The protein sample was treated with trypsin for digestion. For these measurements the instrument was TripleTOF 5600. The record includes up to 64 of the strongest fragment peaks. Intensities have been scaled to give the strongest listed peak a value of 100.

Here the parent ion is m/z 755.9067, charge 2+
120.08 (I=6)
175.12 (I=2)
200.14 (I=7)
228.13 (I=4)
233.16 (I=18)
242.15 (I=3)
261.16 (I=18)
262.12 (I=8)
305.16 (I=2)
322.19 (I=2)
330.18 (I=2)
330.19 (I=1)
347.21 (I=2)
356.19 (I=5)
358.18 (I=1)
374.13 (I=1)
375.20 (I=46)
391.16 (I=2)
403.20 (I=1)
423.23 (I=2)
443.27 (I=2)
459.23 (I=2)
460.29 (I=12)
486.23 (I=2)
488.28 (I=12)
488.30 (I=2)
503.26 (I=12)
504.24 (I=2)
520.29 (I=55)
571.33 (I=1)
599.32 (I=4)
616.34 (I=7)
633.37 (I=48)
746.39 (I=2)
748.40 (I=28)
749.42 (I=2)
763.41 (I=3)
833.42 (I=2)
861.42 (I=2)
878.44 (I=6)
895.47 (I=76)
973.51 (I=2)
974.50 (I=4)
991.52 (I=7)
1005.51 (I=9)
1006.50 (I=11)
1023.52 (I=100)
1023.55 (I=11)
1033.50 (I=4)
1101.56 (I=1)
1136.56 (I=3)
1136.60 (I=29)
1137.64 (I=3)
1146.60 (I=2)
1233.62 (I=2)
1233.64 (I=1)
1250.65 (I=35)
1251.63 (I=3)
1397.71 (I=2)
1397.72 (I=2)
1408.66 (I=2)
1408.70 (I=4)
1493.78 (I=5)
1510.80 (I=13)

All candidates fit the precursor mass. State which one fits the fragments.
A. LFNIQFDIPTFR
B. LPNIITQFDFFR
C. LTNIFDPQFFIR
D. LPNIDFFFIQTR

It is A, LFNIQFDIPTFR.

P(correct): 99%
What each peak is: 120.08: immonium F, 175.12: y1, 200.14: int(NI-CO), 228.13: int(NI), 233.16: a2, 242.15: int(IQ), 261.16: b2, 262.12: int(FN), 305.16: y2-NH3, 322.19: y2, 347.21: a3, 356.19: int(NIQ), 358.18: b3-NH3, 375.20: b3, 391.16: int(QFD), 423.23: y3, 460.29: a4, 488.28: b4, 503.26: y4-NH3, 504.24: int(IQFD), 520.29: y4, 599.32: b5-NH3, 616.34: b5, 633.37: y5, 746.39: b6-NH3, 748.40: y6, 763.41: b6, 861.42: b7-NH3, 878.44: b7, 895.47: y7, 973.51: b8-H2O, 974.50: b8-NH3, 991.52: b8, 1005.51: y8-H2O, 1006.50: y8-NH3, 1023.52: y8, 1136.60: y9, 1233.62: y10-NH3, 1250.65: y10, 1397.72: y11, 1510.80: p